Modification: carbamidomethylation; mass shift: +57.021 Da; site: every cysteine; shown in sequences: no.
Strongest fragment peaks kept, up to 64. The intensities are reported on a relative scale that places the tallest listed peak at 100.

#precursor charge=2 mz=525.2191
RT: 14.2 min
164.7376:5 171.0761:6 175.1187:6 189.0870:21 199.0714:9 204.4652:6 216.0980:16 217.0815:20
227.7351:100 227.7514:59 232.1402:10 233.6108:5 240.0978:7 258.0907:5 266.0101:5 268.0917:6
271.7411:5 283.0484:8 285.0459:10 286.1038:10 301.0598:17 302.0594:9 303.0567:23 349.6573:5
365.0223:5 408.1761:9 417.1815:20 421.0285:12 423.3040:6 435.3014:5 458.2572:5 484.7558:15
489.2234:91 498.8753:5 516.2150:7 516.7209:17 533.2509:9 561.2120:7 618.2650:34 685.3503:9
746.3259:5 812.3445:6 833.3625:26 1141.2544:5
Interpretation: DTSQEPCGR (prob. 99%)
Modified residues: only the fixed ones
Calculated mass: 1048.4244 Da
Precursor error: -0.7 ppm
Share of listed intensity explained: 44%
Bond coverage: 6 of 8
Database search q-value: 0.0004
Observed mass: 1048.424 Da
Order not shown by the fragments: D1-T2, P6-C7
Fragment matches: [(175.1187, "y(1)"), (189.0870, "a(2)"), (199.0714, "b(2)-H2O"), (216.0980, "int. SQ"), (217.0815, "b(2)"), (232.1402, "y(2)"), (258.0907, "int. PC"), (286.1038, "b(3)-H2O"), (408.1761, "y(7)-H2O++"), (417.1815, "y(7)++"), (489.2234, "y(4)"), (516.2150, "precursor-H2O++"), (561.2120, "b(5)"), (618.2650, "y(5)"), (746.3259, "y(6)"), (833.3625, "y(7)")]

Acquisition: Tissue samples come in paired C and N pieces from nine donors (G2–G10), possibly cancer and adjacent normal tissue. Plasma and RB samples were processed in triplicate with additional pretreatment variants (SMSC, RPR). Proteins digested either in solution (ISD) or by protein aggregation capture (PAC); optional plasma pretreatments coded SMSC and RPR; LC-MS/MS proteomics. The proteins had been digested by trypsin. The data were collected using HCD fragmentation.